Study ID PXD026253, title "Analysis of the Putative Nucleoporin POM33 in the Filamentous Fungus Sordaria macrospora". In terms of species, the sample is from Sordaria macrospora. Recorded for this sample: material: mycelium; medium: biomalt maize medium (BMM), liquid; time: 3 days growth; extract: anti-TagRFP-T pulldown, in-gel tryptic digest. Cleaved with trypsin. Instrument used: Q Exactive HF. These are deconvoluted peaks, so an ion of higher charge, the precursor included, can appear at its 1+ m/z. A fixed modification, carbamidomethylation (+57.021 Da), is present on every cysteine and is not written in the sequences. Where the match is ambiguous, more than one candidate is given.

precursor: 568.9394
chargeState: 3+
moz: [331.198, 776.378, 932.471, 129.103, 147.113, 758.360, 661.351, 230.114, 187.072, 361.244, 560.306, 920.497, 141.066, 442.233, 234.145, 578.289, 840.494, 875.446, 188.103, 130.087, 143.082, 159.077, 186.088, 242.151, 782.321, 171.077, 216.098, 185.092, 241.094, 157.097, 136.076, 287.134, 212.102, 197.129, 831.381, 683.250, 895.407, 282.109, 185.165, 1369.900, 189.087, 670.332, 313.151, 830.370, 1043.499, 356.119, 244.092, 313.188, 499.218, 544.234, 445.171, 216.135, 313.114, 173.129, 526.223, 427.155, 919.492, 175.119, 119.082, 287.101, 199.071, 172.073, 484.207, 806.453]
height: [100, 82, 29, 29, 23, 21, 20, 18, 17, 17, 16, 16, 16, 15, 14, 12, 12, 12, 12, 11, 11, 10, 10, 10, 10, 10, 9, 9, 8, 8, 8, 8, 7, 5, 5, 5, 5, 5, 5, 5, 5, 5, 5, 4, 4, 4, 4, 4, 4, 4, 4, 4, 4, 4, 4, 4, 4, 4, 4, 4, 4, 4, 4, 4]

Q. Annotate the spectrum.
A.
ion	m/z
y(1)	147.113
y(2)	234.145
y(3)	331.198
y(5)	560.306
y(6)	661.351
y(7)	776.378
y(8)	875.446
y(9)	932.471
b(2)	187.072
b(3)	244.092
b(5)	445.171
b(6)	544.234
b(9)	830.370
y(1)-H2O	129.103
y(1)-NH3	130.087
y(2)-H2O	216.135
y(3)-H2O	313.188
y(3)-H2O++	157.097
y(4)-NH3	442.233
y(10)-NH3	1043.499
b(5)-H2O	427.155
b(6)-H2O	526.223
a(2)	159.077
a(3)	216.098
int GN	172.073
int PS	185.092
int QG	186.088
int TQ-H2O	212.102
int TQ	230.114
int DGN	287.101
int TQG	287.134
int QPS	313.151

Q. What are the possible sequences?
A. ADGNSVTQGVDTTQPSK
Reliability: 0.99
Runners-up: none found

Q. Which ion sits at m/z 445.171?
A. m/z 445.171 is assigned as b(5), that is, the first 5 residues (ADGNS), charge 1+.